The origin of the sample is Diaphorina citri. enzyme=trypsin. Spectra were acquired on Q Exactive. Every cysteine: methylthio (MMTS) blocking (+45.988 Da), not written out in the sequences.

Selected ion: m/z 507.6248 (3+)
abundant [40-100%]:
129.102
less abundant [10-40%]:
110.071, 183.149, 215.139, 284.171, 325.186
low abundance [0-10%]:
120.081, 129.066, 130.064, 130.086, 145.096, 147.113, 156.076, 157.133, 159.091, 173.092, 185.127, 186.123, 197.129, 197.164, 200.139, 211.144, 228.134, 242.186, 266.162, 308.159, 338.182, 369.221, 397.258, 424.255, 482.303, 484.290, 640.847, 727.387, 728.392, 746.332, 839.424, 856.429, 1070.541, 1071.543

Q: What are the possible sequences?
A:
1. IKPLNVEGWSIHK (near certain)

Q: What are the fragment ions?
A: 147.113 -> y1, 284.171 -> y2, 397.258 -> y3, 484.290 -> y4, 727.387 -> y6, 856.429 -> y7, 242.186 -> b2, 129.102 -> y1-H2O, 130.086 -> y1-NH3, 266.162 -> y2-H2O, 325.186 -> internal PLN, 338.182 -> internal SIH, 424.255 -> internal PLNV, 110.071 -> imm H, 159.091 -> imm W